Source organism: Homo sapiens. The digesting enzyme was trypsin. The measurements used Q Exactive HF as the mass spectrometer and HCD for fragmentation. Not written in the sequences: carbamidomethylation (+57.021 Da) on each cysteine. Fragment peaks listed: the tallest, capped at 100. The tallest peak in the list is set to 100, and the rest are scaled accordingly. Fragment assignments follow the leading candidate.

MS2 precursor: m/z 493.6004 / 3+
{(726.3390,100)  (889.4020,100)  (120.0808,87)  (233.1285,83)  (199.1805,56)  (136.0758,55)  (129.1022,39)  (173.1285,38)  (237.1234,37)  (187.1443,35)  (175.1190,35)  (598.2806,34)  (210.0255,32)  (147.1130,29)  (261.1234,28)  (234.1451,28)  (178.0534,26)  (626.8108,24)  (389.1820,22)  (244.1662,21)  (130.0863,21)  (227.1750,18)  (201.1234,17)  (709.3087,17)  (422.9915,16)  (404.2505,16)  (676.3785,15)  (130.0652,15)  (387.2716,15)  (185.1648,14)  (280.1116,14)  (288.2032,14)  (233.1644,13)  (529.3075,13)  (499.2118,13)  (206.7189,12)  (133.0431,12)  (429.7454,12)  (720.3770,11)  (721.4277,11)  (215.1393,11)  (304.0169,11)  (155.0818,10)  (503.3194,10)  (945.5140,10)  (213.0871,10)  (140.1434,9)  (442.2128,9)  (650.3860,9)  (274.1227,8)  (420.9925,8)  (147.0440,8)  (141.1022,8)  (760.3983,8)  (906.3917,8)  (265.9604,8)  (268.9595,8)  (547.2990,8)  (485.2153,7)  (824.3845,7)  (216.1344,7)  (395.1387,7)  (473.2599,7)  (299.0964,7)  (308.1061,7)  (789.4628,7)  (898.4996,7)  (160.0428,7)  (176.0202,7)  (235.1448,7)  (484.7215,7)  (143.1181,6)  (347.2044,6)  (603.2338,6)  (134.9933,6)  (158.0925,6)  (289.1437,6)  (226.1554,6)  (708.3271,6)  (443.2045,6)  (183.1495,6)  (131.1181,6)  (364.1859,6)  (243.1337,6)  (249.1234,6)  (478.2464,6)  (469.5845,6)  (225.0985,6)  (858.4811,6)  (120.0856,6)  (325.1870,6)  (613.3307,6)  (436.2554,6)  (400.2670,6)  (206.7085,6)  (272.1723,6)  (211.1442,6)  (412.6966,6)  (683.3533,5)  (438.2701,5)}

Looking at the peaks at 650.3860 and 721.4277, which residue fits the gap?
Observed 71.0417, residue mass 71.0371, matched to alanine (A).

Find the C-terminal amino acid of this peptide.
Lysine, symbol K.

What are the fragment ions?
  120.0808 imm. F
  129.1022 y1-H2O
  130.0863 y1-NH3
  133.0431 imm. C(cam)
  147.1130 y1
  199.1805 a2
  216.1344 y2-H2O
  227.1750 b2
  234.1451 y2
  395.1387 internal CFS
  404.2505 y4
  429.7454 y8²⁺
  443.2045 internal FSHA
  473.2599 y9²⁺
  503.3194 y5
  626.8108 y11²⁺
  650.3860 y6
  683.3533 y12²⁺
  721.4277 y7
  858.4811 y8
  945.5140 y9

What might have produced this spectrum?
LLCFSHAFVGLSK
Match probability: 99%

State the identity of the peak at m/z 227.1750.
m/z 227.1750 represents b2, namely the first 2 residues (LL), charge 1+.

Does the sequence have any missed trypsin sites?
There are none.

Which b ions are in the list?
b2.